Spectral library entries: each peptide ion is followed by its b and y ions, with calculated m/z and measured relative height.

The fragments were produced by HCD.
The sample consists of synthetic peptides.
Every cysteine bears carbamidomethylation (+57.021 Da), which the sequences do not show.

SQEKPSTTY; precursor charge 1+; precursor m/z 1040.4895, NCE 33
  216.098=848 b2
  283.129=77 y2
  345.140=996 b3
  384.177=72 y3
  471.209=26 y4
  473.235=141 b4
  568.261=999 y5
  570.288=167 b5
  657.320=97 b6
  696.356=352 y6
  758.368=133 b7
  825.399=111 y7
  859.416=156 b8

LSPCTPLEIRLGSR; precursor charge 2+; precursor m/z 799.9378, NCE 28
  175.119=167 y1
  201.123=53 b2
  432.257=67 y4
  571.338=75 y10 2+
  699.880=999 y12 2+
  701.442=131 y6
  743.396=248 y13 2+
  1040.621=83 y9
  1424.757=52 b13

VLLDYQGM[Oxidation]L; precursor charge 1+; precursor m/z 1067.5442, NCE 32
  213.160=999 b2
  279.137=335 y2
  326.244=200 b3
  336.159=377 y3
  441.271=707 b4
  464.217=176 y4
  604.334=258 b5
  627.281=246 y5
  732.393=155 b6
  742.308=63 y6
  789.414=165 b7
  855.392=74 y7
  936.450=41 b8
  968.476=32 y8